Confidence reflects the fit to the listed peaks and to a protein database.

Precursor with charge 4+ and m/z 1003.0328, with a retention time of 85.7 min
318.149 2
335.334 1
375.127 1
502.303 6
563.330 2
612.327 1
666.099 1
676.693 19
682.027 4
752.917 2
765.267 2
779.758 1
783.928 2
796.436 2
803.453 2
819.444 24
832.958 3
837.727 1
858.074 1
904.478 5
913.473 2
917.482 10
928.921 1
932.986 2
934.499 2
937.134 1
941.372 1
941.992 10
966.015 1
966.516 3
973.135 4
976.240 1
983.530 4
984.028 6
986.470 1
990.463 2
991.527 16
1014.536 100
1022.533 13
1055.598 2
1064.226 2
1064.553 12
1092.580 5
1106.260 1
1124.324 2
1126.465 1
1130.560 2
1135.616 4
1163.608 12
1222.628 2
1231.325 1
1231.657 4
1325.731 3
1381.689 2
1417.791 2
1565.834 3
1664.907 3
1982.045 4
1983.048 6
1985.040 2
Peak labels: y18^2 at 1014.536 | b8 at 819.444 | y18^3 at 676.693 | y16^2 at 917.482 | b20 iso1 at 1983.048 | internal PPPPI at 502.303 | y20^2 at 1092.580 | b20 at 1982.045 | y35^3 iso1 at 1231.657 | y17^2 iso1 at 966.516 | y30^3 at 1064.226 | y5 at 563.330 | b14 at 1417.791 | b3 at 318.149 | y35^3 at 1231.325 | y17^2 at 966.015
Putative peptide: M[+15.9949]GLPPPPIPPPPPLSSSFGVPPPPPGIHYQHLMPPPPR
Chance of being right: 60%
Observed mass: 4008.102 Da

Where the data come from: This sample is of Mus musculus origin. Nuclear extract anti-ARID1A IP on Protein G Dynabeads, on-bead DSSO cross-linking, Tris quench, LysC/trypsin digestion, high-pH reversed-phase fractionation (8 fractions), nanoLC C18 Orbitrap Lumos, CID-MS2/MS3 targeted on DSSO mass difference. The sample: strain: mouse embryonic stem cells; material: nuclear extract; treatment: DSSO cross-linking; extract: anti-ARID1A immunoprecipitation, high-pH reversed-phase fractionated. Digestion enzyme: trypsin. For these measurements the instrument was Orbitrap Fusion Lumos and fragmentation was done by CID.